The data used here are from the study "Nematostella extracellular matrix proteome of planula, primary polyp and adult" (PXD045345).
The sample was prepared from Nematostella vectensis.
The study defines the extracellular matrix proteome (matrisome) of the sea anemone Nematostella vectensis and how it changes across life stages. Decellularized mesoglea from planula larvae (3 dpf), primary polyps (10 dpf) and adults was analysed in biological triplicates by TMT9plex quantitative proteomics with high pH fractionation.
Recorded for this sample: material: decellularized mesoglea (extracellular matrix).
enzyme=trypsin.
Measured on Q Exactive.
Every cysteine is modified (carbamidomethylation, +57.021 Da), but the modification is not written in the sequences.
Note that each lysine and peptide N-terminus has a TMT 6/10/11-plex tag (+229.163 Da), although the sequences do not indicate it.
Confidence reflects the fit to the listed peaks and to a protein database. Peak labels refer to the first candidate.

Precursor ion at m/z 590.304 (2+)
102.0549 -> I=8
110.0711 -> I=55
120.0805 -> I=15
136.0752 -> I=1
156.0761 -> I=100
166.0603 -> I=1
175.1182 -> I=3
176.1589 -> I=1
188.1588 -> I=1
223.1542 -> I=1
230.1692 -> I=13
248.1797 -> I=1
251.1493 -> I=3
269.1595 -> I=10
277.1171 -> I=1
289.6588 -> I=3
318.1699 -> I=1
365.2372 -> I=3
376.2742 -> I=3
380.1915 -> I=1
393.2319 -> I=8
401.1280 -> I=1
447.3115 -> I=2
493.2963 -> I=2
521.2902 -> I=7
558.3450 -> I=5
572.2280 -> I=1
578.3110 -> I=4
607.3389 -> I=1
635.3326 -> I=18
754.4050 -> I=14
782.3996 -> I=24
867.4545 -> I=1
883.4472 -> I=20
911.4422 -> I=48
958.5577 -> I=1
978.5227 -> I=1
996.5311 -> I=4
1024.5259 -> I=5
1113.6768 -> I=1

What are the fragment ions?
* 156.08 = y1
* 269.16 = y2
* 393.23 = b1
* 521.29 = b2
* 578.31 = b3
* 635.33 = b4
* 782.40 = b5
* 911.44 = b6
* 1024.53 = b7
* 251.15 = y2-H2O
* 380.19 = y3-H2O
* 365.24 = a1
* 493.30 = a2
* 607.34 = a4
* 754.41 = a5
* 883.45 = a6
* 996.53 = a7
* 277.12 = internal FE
* 102.05 = imm E
* 110.07 = imm H
* 120.08 = imm F
* 136.08 = imm Y
* 230.17 = whole tag

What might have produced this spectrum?
YQGGFEIH
Probability correct: 99%
Competing matches: -

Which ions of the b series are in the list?
b1, b2, b3, b4, b5, b6 and b7.

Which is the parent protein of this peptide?
L-fucose kinase (NEMVEDRAFT_v1g168454, A7SAS0), residues 786 to 793.

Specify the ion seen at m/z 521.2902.
The ion b2 gives the peak at m/z 521.2902; it corresponds to the first 2 residues (YQ), charge 1+.